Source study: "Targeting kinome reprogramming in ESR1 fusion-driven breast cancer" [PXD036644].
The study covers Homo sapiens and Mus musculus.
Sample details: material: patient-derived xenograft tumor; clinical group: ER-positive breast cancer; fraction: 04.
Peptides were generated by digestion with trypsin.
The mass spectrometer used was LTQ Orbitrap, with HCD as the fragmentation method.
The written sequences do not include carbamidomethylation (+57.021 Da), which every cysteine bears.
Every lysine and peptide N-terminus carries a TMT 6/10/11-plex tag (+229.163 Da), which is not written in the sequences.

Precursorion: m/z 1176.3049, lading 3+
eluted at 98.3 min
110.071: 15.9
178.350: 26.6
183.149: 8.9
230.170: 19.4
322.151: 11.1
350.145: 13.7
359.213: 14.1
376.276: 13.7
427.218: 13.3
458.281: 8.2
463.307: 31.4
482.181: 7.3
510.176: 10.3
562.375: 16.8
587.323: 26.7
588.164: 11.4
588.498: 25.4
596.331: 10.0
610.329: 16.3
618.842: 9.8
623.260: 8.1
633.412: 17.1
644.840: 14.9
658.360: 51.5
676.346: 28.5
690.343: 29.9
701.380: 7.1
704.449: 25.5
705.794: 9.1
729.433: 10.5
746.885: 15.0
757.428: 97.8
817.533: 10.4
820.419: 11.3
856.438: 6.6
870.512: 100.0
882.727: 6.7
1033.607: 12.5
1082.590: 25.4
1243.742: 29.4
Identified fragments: 110.071 -> imm H, 230.170 -> intact tag, 350.145 -> int. PDH, 359.213 -> b1, 376.276 -> y1, 427.218 -> int. PISE, 458.281 -> b2, 463.307 -> y2, 510.176 -> int. PDHC, 562.375 -> y3, 587.323 -> b3, 610.329 -> b9²⁺, 623.260 -> int. PDHCI, 633.412 -> y4, 658.360 -> b4, 690.343 -> b10²⁺, 704.449 -> y5, 729.433 -> a5, 746.885 -> b11²⁺, 757.428 -> b5, 817.533 -> y6, 820.419 -> b12²⁺, 870.512 -> b6, 1033.607 -> y8, 1082.590 -> b8, 1243.742 -> y10
Suggested sequence: EVEAVIPDHCIFASNTSALPISEIAAVSK 0.90
Chemical formula: C151[13C]8H258N36[15N]2O49S | Theoretical neutral mass: 3525.8795 Da | Precursor error: +3.8 ppm | Matched intensity: 78% | Measured neutral mass: 3525.893 Da | Residues the ladder does not order: P7-D8, A13-L19, P20-I21, S22-E23